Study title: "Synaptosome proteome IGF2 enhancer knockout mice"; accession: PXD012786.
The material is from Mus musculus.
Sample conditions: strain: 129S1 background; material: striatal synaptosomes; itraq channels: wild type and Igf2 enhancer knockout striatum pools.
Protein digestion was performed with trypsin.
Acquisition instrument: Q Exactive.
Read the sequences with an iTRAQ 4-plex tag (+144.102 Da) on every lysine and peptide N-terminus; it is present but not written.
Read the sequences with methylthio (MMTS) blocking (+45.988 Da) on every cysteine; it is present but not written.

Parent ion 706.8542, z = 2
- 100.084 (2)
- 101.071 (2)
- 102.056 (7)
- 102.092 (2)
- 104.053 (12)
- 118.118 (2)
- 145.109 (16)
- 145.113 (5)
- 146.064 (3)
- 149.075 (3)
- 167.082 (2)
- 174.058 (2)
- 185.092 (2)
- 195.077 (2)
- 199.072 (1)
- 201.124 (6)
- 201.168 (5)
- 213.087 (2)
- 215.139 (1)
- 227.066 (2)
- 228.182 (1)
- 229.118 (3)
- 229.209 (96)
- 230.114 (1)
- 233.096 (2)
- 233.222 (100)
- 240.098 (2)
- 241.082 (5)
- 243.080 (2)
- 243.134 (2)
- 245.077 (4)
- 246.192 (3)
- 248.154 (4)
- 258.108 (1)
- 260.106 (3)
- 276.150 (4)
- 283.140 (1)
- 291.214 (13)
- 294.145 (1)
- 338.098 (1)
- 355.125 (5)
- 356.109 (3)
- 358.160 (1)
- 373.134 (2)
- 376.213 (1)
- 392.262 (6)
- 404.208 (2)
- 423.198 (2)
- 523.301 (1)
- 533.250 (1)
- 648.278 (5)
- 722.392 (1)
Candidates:
#1 MQEDIEMTK - 90%
Formula: C53[13C]6H101N13[15N]2O20S2
Calculated mass: 1411.6931 Da
Precursor error: +0.5 ppm
Backbone bonds with an ion: 7 of 8
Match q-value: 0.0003
Measured neutral mass: 1411.694 Da
Order taken from the database: I5-E6
Fragment matches: 291.214 y1, 392.262 y2, 523.301 y3, 276.150 b1, 404.208 b2, 533.250 b3, 648.278 b4, 248.154 a1, 376.213 a2, 101.071 immonium Q, 102.056 immonium E, 104.053 immonium M, 145.109 tag ion